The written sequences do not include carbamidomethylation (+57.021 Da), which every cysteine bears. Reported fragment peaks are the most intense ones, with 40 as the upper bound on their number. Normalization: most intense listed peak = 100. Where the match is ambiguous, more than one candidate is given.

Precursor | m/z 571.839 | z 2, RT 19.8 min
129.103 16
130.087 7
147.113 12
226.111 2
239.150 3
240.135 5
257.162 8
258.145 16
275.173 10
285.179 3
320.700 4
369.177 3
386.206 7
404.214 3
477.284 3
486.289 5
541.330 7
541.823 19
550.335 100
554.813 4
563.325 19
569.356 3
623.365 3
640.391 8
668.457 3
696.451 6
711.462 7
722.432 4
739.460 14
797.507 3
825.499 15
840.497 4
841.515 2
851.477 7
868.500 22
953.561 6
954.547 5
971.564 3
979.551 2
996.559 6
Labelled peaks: y1+ 147.113; y2+ 275.173; y3+ 404.214; b4+ 569.356; b4++ 285.179; b5+ 640.391; b5++ 320.700; b6+ 739.460; b7+ 868.500; b8+ 996.559; y1-H2O+ 129.103; y1-NH3+ 130.087; y2-H2O+ 257.162; y2-NH3+ 258.145; y3-H2O+ 386.206; b5-NH3+ 623.365; b6-NH3+ 722.432; b7-NH3+ 851.477; b8-NH3+ 979.551; a6+ 711.462; parent-NH3++ 563.325
Likeliest peptide: RIQK[Carbamyl]AVEQK, 85%
Mods: carbamylation on K4 | Theoretical neutral mass: 1141.6568 Da | Source protein: Beta-enolase (ENO3, A0ABM5EJR9) | Organism: Pogona vitticeps

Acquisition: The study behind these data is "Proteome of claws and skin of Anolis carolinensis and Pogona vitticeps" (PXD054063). The study covers Anolis carolinensis and Pogona vitticeps. Protease used: trypsin. How were the spectra acquired? On Orbitrap Exploris 480, using HCD.